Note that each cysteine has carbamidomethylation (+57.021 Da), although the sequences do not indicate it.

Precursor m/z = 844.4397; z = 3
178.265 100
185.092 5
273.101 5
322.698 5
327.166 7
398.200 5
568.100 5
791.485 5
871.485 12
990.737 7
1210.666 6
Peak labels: 871.485 y9+ | 1210.666 y12+ | 185.092 b2+ | 327.166 b4+ | 398.200 b5+
Top hit: [Acetyl]-AAAAAAAVGGQQPSQPELPASGLALDK
Certainty: 60%

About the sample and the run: Recorded for this sample: organism: Papio (baboon). Enzyme: trypsin. Setup: Orbitrap Fusion Lumos, HCD.